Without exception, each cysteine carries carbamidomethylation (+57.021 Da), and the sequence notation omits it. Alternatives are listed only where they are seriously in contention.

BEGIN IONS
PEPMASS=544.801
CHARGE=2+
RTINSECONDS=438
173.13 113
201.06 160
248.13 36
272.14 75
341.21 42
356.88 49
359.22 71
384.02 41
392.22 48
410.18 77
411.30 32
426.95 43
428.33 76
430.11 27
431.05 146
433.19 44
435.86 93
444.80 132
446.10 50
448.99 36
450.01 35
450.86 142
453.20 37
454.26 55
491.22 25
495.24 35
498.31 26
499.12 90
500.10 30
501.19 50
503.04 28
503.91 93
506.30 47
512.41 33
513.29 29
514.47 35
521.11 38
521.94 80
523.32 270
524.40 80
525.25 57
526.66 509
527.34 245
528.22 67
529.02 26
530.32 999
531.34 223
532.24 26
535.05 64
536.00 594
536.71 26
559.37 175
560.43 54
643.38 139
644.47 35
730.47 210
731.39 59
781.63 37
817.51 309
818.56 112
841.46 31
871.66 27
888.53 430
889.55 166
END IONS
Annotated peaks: 248.13 y2 +TK, 433.19 y4 +GK, 530.32 y5 +P, 431.05 y8²⁺ +QTT, 559.37 b5, 841.46 b8 +PGK, 359.22 y3-NH3, 512.41 y5-H2O, 201.06 a2, 536.00 parent-H2O²⁺, 531.34 y5+i, 560.43 b5+i
Candidates, best first:
1. VEQTTPGKTK - 95%
Modifications: none
Calculated monoisotopic mass: 1087.5873 Da
Share of listed intensity explained: 35%
Protein's organism: Mus musculus
Order not shown by the fragments: V1-E2, Q3-T5, G7-K8, T9-K10

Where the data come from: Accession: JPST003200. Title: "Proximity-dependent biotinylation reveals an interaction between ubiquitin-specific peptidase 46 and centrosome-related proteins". Sample: Mus musculus. Streptavidin pull-down of biotinylated proteins, SDS-PAGE cut into 15 slices per lane, in-gel trypsin digestion; nanoLC C18 with LTQ-Orbitrap Velos Pro, top-12 data-dependent ion-trap CID, Mascot search. Sample conditions: strain: Neuro2a; material: cells; treatment: biotin; extract: streptavidin pull-down, SDS-PAGE gel slice, in-gel trypsin digest; method: nanoLC C18, LTQ-Orbitrap Velos Pro, data-dependent CID. For digestion, trypsin was used. Fragments were measured at unit resolution, so match them within 0.5 m/z.